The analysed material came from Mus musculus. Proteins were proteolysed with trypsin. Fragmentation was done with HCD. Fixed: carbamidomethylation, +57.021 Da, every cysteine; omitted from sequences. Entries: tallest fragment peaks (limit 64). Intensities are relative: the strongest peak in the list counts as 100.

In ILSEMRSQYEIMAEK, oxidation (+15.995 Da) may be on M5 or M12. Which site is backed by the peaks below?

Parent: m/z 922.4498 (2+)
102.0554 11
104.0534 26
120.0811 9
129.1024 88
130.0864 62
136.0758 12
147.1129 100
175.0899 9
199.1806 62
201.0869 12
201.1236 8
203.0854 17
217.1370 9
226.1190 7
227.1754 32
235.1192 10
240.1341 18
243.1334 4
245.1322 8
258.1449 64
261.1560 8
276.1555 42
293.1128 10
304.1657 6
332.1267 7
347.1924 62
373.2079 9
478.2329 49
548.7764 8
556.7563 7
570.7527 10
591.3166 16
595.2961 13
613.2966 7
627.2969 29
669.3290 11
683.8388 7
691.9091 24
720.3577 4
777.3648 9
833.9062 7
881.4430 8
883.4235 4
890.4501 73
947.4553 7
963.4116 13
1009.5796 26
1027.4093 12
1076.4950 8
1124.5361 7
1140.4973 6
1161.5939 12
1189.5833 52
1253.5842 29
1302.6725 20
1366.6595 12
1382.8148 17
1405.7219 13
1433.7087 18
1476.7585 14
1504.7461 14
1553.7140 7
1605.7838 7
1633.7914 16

y4 at 478.2329, y5 at 591.3166 and b11 at 1366.6595: consistent with M5, not with M12. The site turns out to be M5: ILSEM[+15.9949]RSQYEIMAEK.

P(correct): 0.99
Explained peaks:
ion	m/z
immonium E	102.0554
immonium M	104.0534
y1-H2O	129.1024
y1-NH3	130.0864
immonium Y	136.0758
y1	147.1129
internal-MA-CO	175.0899
a2	199.1806
internal-AE	201.0869
internal-LS	201.1236
internal-MA	203.0854
internal-IM-CO	217.1370
b2	227.1754
internal-EI	243.1334
internal-IM	245.1322
y2-H2O	258.1449
y2	276.1555
internal-YE	293.1128
internal-MAE	332.1267
y3	347.1924
y4	478.2329
y5	591.3166
b10++	627.2969
b11++	683.8388
y6	720.3577
y7	883.4235
precursor-CH4SO++	890.4501
b9	1124.5361
b10-CH4SO	1189.5833
b10	1253.5842
b11-CH4SO	1302.6725
b11	1366.6595
b12-CH4SO	1433.7087
b13-CH4SO	1504.7461
b14-CH4SO	1633.7914